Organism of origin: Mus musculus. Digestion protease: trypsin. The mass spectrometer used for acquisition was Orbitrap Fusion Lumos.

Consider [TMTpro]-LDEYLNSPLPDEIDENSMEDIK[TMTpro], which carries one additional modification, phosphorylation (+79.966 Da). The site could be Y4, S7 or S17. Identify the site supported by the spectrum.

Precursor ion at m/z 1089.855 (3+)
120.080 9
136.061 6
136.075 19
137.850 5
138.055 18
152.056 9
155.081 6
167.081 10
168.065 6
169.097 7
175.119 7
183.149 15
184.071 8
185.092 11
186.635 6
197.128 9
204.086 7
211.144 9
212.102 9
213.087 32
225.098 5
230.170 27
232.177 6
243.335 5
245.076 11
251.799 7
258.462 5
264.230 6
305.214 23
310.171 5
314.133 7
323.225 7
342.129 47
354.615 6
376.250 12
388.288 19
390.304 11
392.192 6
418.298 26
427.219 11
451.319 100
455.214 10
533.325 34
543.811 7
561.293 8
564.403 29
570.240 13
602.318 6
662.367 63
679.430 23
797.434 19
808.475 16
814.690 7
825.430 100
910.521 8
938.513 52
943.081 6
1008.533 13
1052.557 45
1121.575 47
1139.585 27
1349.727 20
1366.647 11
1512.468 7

The modified site is S17, giving [TMTpro]-LDEYLNSPLPDEIDENS[Phospho]MEDIK[TMTpro]. There is a fit between b7 at 1139.585 and b9 at 1349.727 and S17, and none between b7 at 1139.585 and b9 at 1349.727 and S7. Agreement with b4 at 825.430, b5 at 938.513 and b6 at 1052.557 is found for S17 but not for Y4.

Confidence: 0.99
Labelled peaks: imm Y = 136.08, int(SP-18) = 167.08, int(PL-28) = 183.15, int(SP) = 185.09, int(PL) = 211.14, int(PD) = 213.09, int(DE) = 245.08, whole tag = 305.21, int(PDE) = 342.13, a1 = 390.30, b1 = 418.30, y1 = 451.32, int(LPDE) = 455.21, b2 = 533.33, y2 = 564.40, int(PDEID) = 570.24, b3 = 662.37, y3 = 679.43, a4 = 797.43, y4 = 808.48, b4 = 825.43, a5 = 910.52, b5 = 938.51, y6-98 = 1008.53, b6 = 1052.56, b7-18 = 1121.58, b7 = 1139.59, b9 = 1349.73, y9-98 = 1366.65